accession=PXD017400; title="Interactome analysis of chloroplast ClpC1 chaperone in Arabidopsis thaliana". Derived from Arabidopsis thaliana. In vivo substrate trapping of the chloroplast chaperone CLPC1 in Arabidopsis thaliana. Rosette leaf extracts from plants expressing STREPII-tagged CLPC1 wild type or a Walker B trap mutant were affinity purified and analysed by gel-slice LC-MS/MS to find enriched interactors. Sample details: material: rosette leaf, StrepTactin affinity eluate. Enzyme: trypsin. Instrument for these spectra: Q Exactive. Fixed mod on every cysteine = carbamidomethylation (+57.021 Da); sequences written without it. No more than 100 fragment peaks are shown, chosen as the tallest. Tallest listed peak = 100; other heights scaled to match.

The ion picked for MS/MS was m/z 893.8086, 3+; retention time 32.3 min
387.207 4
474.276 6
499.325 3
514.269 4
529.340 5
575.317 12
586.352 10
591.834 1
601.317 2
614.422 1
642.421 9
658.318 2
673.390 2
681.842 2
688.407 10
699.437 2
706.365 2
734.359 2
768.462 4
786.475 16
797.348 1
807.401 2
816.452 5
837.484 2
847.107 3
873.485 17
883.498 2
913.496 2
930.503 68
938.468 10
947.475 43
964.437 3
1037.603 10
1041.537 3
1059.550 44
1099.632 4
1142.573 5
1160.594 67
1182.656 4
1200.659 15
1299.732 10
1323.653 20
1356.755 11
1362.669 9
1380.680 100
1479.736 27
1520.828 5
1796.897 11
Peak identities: y4 at 474.276, y5 at 575.317, y6 at 688.407, y7 at 816.452, y8 at 873.485, y9 at 930.503, y10 at 1059.550, y11 at 1160.594, y12 at 1323.653, y13 at 1380.680, y14 at 1479.736, y17 at 1796.897, y18++ at 947.475, b5 at 529.340, b6 at 642.421, b7 at 699.437, b8 at 786.475, b11 at 1037.603, b12 at 1200.659, b13 at 1299.732, b14 at 1356.755, y10-H2O at 1041.537, y11-H2O at 1142.573, y13-H2O at 1362.669, y13-H2O++ at 681.842, y18-H2O++ at 938.468, b8-H2O at 768.462, b12-H2O at 1182.656, b12-H2O++ at 591.834, a6 at 614.422, internal-PPGYV at 514.269
Shortlist:
* TVSKLIGSPPGYVGYTEGGQLTEAVR, probability 0.99
Modifications: none; Theoretical neutral mass: 2678.3915 Da; Mass error: +4.6 ppm; Share of listed intensity explained: 92%; Backbone bonds with an ion: 17 of 25